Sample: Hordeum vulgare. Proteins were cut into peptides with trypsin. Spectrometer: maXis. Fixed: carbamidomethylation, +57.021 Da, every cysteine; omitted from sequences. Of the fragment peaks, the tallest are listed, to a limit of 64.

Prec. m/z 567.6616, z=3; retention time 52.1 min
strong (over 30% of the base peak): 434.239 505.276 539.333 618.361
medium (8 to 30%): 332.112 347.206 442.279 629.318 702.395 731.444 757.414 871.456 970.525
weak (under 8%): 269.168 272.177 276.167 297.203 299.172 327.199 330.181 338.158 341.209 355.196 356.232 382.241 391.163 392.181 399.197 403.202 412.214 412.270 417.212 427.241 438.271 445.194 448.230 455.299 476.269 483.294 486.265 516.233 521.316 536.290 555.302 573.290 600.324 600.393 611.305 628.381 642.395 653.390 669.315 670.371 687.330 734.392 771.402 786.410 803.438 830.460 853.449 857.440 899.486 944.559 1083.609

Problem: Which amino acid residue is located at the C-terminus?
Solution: Arginine (R).

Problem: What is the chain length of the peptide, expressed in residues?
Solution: The peptide has 16 residues.

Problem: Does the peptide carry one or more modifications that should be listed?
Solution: Nope.

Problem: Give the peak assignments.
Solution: 276.167 y2, 330.181 y3-NH3, 332.112 int SDE, 347.206 y3, 356.232 int IKN, 417.212 y4-NH3, 434.239 y4, 445.194 int ISDE, 455.299 int IKNV, 505.276 y5, 516.233 b5, 611.305 b6-H2O, 618.361 y6, 629.318 b6, 731.444 y7, 757.414 b7, 853.449 b8-H2O, 871.456 b8, 944.559 y9, 970.525 b9, 1083.609 b10

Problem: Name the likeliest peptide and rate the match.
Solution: AISDEIKNVIIASATR
Match confidence: 0.99

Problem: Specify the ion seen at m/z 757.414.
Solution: It is b7 at m/z 757.414: the first 7 residues (AISDEIK), charge 1+.

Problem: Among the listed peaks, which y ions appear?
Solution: y2, y3, y4, y5, y6, y7 and y9.